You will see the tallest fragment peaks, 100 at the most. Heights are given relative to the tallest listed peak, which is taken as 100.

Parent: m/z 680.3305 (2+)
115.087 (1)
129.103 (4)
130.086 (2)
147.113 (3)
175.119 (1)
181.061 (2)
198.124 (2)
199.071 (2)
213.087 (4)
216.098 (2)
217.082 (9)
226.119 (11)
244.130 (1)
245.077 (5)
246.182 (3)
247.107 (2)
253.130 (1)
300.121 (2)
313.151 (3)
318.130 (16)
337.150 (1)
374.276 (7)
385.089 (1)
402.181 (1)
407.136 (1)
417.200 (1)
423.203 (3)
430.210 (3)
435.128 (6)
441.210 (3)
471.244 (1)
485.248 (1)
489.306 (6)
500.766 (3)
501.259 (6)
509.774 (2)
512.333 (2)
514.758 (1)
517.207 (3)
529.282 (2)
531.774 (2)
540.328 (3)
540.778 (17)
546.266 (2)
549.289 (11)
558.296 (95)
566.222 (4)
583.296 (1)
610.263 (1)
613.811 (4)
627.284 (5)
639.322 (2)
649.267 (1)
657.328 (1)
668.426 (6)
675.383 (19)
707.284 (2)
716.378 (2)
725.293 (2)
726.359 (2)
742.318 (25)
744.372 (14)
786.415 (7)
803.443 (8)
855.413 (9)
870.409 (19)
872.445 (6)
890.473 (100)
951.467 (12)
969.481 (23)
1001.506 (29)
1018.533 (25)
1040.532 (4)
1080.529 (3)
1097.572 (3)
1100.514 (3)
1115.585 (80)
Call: DEPQSQWDKVK - very strong, 99%
Modified residues: none | Elemental formula: C59H90N16O21 | Theoretical neutral mass: 1358.6466 Da | Share of listed intensity explained: 71% | Backbone bonds with an ion: 9 of 10 | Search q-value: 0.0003 | From protein: Apolipoprotein A-I (Apoa1, Q00623) | Location: 25-35 | Peptide ends: one end was not made by the enzyme | Order taken from the database: D1-E2
Annotation: y7 (890.473), y9++ (558.296), y9 (1115.585), y8-NH3 (1001.506), internal PQSQWD (742.318), y8 (1018.533), y5 (675.383), internal PQ (226.119), y9-H2O++ (549.289), a2 (217.082), y6 (803.443), y6-NH3 (786.415), y3 (374.276), y8-NH3++ (501.259), y4 (489.306), b2 (245.077), internal PQSQW (627.284), y10-H2O++ (613.811), y1-H2O (129.103), y2 (246.182), y9-H2O (1097.572), internal SQWD (517.207), y8-H2O++ (500.766), internal PQS (313.151), y1 (147.113), internal PQSQ (441.210), internal WDK (430.210), internal PQ-CO (198.124), internal QS (216.098), y8++ (509.774), y1-NH3 (130.086), internal DK (244.130), internal SQW (402.181)

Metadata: In terms of species, the sample is from Mus musculus. This study follows the proteome of the mouse mandible (dentary) through post-mortem time to see which cellular pathways persist or change after death. Dentaries from adult male mice kept at 21 °C after death were collected at 1, 3, 6, 24, 96, 168 and 720 h post-mortem, with three or four dentaries per time point, and compared by label-free spectral counting. Sample details: strain: CBB6F1; material: mandible (dentary); genotype: wild type; treatment: post-mortem at 21 °C; time: 24 h post-mortem. Enzymatic digestion was performed using trypsin. MS used: Q Exactive.